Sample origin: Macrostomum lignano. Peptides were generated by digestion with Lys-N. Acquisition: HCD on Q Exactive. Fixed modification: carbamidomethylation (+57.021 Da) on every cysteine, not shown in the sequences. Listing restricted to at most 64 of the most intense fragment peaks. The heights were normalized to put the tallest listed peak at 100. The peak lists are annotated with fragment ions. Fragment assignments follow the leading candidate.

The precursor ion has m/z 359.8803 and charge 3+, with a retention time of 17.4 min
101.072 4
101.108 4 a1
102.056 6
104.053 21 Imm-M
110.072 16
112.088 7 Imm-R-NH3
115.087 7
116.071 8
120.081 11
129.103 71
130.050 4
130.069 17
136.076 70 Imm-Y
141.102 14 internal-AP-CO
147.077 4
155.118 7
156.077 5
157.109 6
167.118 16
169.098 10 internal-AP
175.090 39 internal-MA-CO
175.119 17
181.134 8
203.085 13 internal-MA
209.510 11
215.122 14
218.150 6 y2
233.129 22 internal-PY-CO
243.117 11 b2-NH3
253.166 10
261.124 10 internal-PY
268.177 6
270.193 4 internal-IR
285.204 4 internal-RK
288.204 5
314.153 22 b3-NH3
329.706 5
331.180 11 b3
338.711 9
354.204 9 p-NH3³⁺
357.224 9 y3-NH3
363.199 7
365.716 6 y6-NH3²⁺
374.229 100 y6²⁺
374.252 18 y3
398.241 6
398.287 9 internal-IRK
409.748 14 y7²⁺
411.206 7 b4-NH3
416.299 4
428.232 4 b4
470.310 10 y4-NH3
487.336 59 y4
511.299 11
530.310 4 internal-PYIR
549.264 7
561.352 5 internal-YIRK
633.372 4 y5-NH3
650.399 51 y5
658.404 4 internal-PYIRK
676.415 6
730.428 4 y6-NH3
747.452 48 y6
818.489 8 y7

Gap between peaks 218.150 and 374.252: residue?
It works out to 156.102, which fits arginine (R) (residue mass 156.101).

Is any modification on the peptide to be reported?
No.

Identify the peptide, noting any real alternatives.
KMAPYIRKA
Posterior probability: 99%

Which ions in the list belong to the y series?
y2, y3, y4, y5, y6 and y7.

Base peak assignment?
m/z: 374.229 | Ion: y6²⁺ | Description: the last 6 residues (PYIRKA), charge 2+